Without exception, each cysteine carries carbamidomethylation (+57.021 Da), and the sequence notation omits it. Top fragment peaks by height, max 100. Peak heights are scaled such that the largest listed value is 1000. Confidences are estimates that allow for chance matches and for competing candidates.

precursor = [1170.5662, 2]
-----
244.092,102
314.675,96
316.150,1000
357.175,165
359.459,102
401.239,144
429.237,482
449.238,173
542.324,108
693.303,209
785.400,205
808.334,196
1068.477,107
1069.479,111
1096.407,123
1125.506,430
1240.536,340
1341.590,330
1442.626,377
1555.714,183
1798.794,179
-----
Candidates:
1. SDLIINELTTN(deam)GFIDEDTSNK (high)
Mods: deamidation on N11
Precursor mass error: +6.9 ppm
Stretches of unproven order: S1-L3, N6-E7, F13-I14, E16-D17, T18-K21
Ions assigned: 244.092 is internal NE, 316.150 is b3, 357.175 is internal INE, 401.239 is a4, 429.237 is b4, 449.238 is y4, 542.324 is b5, 693.303 is y6, 785.400 is b7, 808.334 is y7, 1068.477 is y9, 1069.479 is y9 13C, 1125.506 is y10, 1240.536 is y11, 1341.590 is y12, 1442.626 is y13, 1555.714 is y14, 1798.794 is y16

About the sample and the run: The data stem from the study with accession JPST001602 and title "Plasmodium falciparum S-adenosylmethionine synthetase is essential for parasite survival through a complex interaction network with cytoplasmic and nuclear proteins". Recorded for this sample: organism: Plasmodium falciparum; strain: NF54; extract: streptavidin pull-down of biotinylated proteins; method: nanoLC-MS/MS Orbitrap Exploris 480 DDA positive mode. Protein cleavage by trypsin. Fragmentation mode: HCD.